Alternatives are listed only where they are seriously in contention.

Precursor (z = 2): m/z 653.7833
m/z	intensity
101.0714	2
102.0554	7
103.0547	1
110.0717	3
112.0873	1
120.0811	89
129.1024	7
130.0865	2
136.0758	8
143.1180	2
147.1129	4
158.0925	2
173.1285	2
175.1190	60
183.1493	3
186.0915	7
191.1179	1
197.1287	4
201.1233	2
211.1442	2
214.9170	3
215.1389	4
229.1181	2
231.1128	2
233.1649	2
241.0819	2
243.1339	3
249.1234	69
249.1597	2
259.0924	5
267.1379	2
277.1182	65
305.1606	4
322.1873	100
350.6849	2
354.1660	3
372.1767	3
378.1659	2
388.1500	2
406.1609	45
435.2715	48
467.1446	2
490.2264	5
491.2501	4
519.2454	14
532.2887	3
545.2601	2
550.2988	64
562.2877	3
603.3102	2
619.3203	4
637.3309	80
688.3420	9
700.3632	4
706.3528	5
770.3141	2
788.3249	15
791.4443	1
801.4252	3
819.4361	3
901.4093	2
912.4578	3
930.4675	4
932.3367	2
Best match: FEELC(triox)SDLFR
Assignment confidence: 90%
Modifications: trioxidation on C5
Chemical formula: C56H83N13O21S
Precursor mass error: -2.0 ppm
Matched intensity: 87%
Bonds covered: 8 of 9
Neutral mass: 1305.552 Da
Stretches of unproven order: F1-E2
Matched peaks:
102.0554,imm. E
112.0873,imm. R-17
120.0811,imm. F
158.0925,y1-17
175.1190,y1
201.1233,internal-DL-28
215.1389,internal-EL-28
229.1181,internal-DL
241.0819,internal-EE-18
243.1339,internal-EL
249.1234,a2
259.0924,internal-EE
277.1182,b2
305.1606,y2-17
322.1873,y2
354.1660,internal-EEL-18
372.1767,internal-EEL
378.1659,a3
388.1500,b3-18
406.1609,b3
435.2715,y3
467.1446,internal-LC(triox)SD
491.2501,a4
519.2454,b4
532.2887,y4-18
550.2988,y4
619.3203,y5-18
637.3309,y5
770.3141,y6-18
788.3249,y6
901.4093,y7

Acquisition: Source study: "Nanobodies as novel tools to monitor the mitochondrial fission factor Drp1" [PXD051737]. The sample derives from Homo sapiens. The sample: strain: HEK293; material: cell lysate pull-down (bound fraction); extract: nanotrap immunoprecipitation. Proteins were cut into peptides with trypsin. The measurements were made on Q Exactive HF. Fragment peaks have been charge-reduced to 1+ wherever their charge could be determined.